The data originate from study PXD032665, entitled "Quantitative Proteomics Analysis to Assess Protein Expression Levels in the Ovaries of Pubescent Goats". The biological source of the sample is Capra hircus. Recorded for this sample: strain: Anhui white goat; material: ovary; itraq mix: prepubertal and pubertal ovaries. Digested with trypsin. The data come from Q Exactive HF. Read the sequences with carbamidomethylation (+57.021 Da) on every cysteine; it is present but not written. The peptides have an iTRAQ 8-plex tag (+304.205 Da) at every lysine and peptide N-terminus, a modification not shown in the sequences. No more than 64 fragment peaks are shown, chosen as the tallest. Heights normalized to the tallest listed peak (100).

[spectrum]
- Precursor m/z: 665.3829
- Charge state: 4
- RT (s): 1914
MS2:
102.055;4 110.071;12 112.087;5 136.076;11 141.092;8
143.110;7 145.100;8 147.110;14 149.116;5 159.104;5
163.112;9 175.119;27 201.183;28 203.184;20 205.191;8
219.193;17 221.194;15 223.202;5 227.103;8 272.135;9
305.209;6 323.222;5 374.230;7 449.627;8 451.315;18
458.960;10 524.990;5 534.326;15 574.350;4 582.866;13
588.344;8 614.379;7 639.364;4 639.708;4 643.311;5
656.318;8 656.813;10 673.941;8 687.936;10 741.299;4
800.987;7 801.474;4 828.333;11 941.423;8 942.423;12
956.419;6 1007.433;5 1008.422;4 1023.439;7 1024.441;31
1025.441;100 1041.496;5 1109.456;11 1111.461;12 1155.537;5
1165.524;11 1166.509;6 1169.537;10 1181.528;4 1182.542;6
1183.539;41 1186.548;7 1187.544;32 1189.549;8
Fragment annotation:
immonium E	102.055
immonium R-NH3	112.087
immonium Y	136.076
y1	451.315
b7+++	458.960
b9+++	534.326
b5-NH3++	574.350
b5++	582.866
y2	614.379
b12+++	639.364
b7++	687.936
b9++	800.987
Peptide candidates: {"RSPSKPLPEVTDEYK": "highly likely"}
Modifications: only the fixed ones | Chemical formula: C98[13C]21H196N29[15N]3O35 | Calculated mass: 2657.5156 Da | Share of listed intensity explained: 15% | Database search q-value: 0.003